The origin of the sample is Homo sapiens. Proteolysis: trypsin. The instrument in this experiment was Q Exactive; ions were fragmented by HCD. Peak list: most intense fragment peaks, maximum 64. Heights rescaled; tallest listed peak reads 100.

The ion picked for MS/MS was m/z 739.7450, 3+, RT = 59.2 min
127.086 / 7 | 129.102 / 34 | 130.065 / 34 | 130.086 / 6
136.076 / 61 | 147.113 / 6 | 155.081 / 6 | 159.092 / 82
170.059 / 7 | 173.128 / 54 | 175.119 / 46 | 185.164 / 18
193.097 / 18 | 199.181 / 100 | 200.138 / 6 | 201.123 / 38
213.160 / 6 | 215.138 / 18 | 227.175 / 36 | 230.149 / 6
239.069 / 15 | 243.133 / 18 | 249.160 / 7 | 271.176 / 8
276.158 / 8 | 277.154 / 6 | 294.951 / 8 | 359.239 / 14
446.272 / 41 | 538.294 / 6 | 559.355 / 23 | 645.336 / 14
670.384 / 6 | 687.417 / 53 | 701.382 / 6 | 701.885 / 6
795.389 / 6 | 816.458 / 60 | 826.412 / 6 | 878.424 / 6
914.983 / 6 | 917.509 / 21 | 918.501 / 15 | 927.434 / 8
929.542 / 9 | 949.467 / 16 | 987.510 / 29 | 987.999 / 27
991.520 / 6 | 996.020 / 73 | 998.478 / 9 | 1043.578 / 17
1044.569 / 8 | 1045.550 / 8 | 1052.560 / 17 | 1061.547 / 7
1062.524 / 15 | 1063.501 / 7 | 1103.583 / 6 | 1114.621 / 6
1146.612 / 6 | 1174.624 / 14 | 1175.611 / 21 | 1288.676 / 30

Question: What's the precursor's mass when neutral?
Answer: Computed: 2216.213 Da. Method: (m/z − 1.00728) × 3.

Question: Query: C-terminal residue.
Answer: Arginine, R.

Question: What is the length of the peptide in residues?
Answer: A total of 18 residues.

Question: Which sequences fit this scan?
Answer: IIYIREQ[Deamidated]WANLEQLSAIR (high, 95%)

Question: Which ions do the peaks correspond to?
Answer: {"y1": 175.119, "y3": 359.239, "y4": 446.272, "y5": 559.355, "y6": 687.417, "y7": 816.458, "y8": 929.542, "y9": 1043.578, "y10": 1114.621, "y16++": 996.020, "y17++": 1052.560, "b2": 227.175, "b7": 917.509, "b8": 1103.583, "b9": 1174.624, "b10": 1288.676, "b11++": 701.382, "y2-NH3": 271.176, "y6-NH3": 670.384, "y16-NH3++": 987.510, "a2": 199.181, "int. LS-CO": 173.128, "int. LS": 201.123, "int. LE-CO": 215.138, "int. LE": 243.133, "int. IY-CO": 249.160, "int. IY": 277.154, "Y immonium": 136.076, "W immonium": 159.092, "b11++ isotope": 701.885}

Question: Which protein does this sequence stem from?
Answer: Spectrin beta chain, non-erythrocytic 1 (SPTBN1, Q01082), residues 719 to 736.

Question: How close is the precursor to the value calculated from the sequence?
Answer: Against the calculated m/z of 739.7391, the error is +8.0 ppm.

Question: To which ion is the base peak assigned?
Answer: The peak at m/z 199.181 is the ion a2, which here means the first 2 residues (II), charge 1+, minus CO.

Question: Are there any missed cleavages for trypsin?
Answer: The chain stayed uncut after R5, which makes 1.